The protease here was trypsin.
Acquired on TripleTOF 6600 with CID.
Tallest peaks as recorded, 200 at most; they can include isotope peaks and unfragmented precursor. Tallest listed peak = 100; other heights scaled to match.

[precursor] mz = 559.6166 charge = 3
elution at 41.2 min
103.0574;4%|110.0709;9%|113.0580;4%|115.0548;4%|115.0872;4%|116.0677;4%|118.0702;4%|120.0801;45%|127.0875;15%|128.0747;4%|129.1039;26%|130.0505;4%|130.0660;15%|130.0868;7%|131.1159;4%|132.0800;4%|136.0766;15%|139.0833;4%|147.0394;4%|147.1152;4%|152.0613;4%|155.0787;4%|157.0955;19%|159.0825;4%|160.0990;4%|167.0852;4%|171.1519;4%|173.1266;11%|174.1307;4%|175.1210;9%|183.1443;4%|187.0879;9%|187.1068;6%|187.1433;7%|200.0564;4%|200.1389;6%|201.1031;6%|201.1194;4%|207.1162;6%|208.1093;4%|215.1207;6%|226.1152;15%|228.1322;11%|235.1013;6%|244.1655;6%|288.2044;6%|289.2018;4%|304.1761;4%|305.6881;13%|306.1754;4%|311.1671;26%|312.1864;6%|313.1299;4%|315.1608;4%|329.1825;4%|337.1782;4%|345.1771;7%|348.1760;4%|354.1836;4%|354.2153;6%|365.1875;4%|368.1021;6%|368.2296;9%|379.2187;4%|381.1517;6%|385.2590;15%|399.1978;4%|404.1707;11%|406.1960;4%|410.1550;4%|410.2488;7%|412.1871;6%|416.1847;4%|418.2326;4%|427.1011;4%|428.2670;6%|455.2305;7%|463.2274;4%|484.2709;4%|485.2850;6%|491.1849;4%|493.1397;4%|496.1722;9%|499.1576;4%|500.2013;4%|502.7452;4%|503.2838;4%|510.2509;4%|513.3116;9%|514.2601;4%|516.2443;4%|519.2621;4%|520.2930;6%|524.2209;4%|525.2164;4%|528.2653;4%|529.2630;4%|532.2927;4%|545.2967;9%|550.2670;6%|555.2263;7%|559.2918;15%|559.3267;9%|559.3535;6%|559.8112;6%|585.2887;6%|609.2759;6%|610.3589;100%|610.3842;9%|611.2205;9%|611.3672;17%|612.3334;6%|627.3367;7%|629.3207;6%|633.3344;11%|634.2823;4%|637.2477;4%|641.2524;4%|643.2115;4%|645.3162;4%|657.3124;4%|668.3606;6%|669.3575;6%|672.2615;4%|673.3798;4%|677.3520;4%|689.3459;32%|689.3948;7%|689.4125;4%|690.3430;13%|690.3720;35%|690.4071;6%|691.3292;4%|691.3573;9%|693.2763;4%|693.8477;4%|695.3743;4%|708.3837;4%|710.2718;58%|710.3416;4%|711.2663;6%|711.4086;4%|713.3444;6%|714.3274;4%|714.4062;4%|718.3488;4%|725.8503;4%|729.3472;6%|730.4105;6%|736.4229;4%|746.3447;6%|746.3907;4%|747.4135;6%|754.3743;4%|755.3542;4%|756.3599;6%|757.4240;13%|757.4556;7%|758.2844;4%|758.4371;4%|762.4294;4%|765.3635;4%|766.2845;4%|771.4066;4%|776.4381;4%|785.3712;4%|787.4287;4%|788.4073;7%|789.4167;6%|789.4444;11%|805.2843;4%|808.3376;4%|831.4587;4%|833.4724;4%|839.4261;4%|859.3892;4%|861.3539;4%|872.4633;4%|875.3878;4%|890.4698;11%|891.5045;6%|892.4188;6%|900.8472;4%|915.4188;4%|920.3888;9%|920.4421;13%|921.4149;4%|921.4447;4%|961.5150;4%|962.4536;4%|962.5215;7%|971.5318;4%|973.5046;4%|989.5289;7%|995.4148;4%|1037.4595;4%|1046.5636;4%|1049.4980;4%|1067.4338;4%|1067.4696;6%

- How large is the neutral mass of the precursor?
  1675.828 Da, which is the difference m/z − 1.00728 multiplied by 3.

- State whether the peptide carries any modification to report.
  Modifications to report: none.

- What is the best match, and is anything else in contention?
  DDHQDVPIFPQPIR, 99%

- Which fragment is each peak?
  y_5+ = 610.3589 | b_6+ = 710.2718 | immonium F = 120.0801 | y_5+ isotope = 611.3672 | y_3+ = 385.2590 | y_5++ = 305.6881 | y_6+ = 757.4240 | b_7++ = 404.1707 | immonium H = 110.0709 | y_1+ = 175.1210 | y_3-NH3+ = 368.2296 | b_4+ = 496.1722 | y_4+ = 513.3116 | y_2+ = 288.2044 | int. DHQ = 381.1517 | b_9+ = 1067.4696 | y_6++ = 379.2187

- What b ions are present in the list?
  b4, b6, b7 and b9.

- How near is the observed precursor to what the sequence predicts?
  Error -2.3 ppm vs. calculated m/z 559.6179.